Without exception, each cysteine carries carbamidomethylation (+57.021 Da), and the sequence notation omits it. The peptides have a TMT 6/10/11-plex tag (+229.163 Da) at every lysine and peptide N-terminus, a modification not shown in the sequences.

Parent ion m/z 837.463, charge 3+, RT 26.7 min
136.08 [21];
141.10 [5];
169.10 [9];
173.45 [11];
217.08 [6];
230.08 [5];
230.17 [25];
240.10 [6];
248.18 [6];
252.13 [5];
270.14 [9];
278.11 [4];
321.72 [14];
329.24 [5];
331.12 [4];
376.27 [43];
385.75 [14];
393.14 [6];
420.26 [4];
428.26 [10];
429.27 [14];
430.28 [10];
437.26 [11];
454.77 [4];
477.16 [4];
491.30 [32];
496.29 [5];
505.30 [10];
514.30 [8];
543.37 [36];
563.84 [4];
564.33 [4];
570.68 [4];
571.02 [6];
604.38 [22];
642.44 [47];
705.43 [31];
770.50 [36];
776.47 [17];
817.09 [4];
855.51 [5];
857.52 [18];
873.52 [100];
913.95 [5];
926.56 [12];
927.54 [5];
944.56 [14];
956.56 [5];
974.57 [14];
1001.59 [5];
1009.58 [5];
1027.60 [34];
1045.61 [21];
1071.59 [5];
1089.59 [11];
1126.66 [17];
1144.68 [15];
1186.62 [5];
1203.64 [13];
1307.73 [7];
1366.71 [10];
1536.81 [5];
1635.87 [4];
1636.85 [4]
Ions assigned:
136.08 → imm Y
141.10 → PA-CO internal
169.10 → PA internal
217.08 → DT internal
230.08 → ND internal
230.17 → intact tag
252.13 → TPA-H2O internal
270.14 → TPA internal
278.11 → YN internal
329.24 → b1
331.12 → NDT internal
376.27 → y1
393.14 → YND internal
428.26 → y6-H2O²⁺
430.28 → b2
437.26 → y6²⁺
491.30 → y2
543.37 → b3
604.38 → y3
642.44 → b4
705.43 → y4
770.50 → b5
776.47 → y5
855.51 → y6-H2O
857.52 → b6
873.52 → y6
926.56 → b7-H2O
927.54 → b7-NH3
944.56 → b7
956.56 → y7-H2O
974.57 → y7
1027.60 → b8-H2O
1045.61 → b8
1071.59 → y8-H2O
1089.59 → y8
1126.66 → b9-H2O
1144.68 → b9
1186.62 → y9-NH3
1203.64 → y9
1307.73 → b10
1366.71 → y10
1536.81 → b12
1636.85 → y13-NH3
Proposed peptide: VTIVQSSTVYNDTPATIDK [0.65]; else VTIVQSSTVYNDTPATLDK [0.35]
Neutral mass: 2509.367 Da

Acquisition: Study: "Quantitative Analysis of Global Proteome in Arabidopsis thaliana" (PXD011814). organism=Arabidopsis thaliana. The sample: material: seedling. The proteins were cleaved with trypsin. The measurements used Q Exactive as the mass spectrometer and HCD for fragmentation.